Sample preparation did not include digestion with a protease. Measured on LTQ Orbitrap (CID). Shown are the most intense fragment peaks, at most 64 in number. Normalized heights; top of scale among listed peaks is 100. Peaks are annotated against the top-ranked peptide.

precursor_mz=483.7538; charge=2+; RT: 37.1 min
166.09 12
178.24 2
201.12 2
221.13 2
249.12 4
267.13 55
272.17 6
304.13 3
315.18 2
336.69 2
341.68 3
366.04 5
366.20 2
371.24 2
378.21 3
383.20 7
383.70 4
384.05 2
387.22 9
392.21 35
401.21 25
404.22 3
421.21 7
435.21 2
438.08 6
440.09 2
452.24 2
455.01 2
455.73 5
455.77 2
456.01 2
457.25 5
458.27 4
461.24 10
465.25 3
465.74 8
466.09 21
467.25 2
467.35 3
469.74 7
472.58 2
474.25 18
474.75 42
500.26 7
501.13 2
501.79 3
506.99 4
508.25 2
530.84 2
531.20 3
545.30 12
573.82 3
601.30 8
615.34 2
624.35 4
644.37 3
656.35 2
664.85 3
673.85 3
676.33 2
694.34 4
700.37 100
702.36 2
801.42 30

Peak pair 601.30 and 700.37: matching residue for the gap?
The spacing comes out at 99.07. That corresponds to valine (V), residue mass 99.07.

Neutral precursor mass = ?
Result 965.493 Da; calc: (m/z − 1.00728) × 2.

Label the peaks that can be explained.
- 166.09: y1
- 201.12: int TV
- 249.12: y2-H2O
- 267.13: y2
- 315.18: b3
- 341.68: b7-H2O 2+
- 366.20: y3
- 392.21: b8-H2O 2+
- 401.21: b8 2+
- 467.25: y4
- 474.75: precursor-H2O 2+
- 500.26: b5
- 601.30: b6
- 700.37: b7
- 801.42: b8

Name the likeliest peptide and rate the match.
ASRGQTVTF, probability 99%
Likely also present: GTYVSSVPR (2+, m/z 483.26): y2 272.17, y3 371.24, b4 421.21, y4 458.27, y5 545.30, y6 644.37, b7 694.34